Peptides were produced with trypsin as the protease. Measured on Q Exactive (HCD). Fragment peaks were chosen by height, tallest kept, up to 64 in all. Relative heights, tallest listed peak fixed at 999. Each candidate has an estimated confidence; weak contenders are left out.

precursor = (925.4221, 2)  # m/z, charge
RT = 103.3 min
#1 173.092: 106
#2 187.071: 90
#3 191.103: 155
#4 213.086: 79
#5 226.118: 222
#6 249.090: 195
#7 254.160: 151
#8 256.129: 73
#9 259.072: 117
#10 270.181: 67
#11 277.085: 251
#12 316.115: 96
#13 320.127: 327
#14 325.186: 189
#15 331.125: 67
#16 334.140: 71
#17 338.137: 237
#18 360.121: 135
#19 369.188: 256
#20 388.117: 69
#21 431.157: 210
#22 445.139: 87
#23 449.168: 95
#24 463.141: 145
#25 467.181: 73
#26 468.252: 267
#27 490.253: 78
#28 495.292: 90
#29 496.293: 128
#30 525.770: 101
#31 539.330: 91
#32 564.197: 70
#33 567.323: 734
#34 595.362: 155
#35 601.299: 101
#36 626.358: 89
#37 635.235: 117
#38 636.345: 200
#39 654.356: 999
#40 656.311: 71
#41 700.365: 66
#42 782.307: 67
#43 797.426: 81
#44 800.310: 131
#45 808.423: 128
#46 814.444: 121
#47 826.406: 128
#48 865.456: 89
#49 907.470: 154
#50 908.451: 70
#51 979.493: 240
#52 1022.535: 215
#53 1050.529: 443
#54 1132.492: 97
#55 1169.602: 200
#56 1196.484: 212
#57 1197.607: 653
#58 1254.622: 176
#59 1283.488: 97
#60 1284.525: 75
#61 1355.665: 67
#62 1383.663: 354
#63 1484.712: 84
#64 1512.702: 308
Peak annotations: 173.092 (y2-18), 187.071 (int. GE), 191.103 (y2), 213.086 (int. PD), 249.090 (int. M(+15.99)T), 254.160 (b2), 259.072 (int. EM(+15.99)-18), 277.085 (int. EM(+15.99)), 316.115 (int. GEE), 320.127 (y3-18), 334.140 (int. FGE), 338.137 (y3), 369.188 (b3), 449.168 (y4-18), 467.181 (y4), 468.252 (b4), 490.253 (b10(2+)), 525.770 (b11(2+)), 539.330 (a5), 567.323 (b5), 626.358 (a6), 635.235 (y6-18), 636.345 (b6-18), 654.356 (b6), 782.307 (y7-18), 800.310 (y7), 808.423 (b8), 865.456 (b9), 979.493 (b10), 1022.535 (a11), 1050.529 (b11), 1132.492 (y12-64), 1169.602 (a12), 1196.484 (y12), 1197.607 (b12), 1254.622 (b13), 1355.665 (a14), 1383.663 (b14), 1484.712 (a15), 1512.702 (b15)
Best hit: RPDVVSPGGNAFGEEM(+15.99)TA
Match probability: 0.99
Mods: oxidation on M16 | Calculated monoisotopic mass: 1848.8312 Da | Precursor error: -0.9 ppm | Bonds covered: 14 of 17 | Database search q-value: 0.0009 | Specificity: one end was not made by the enzyme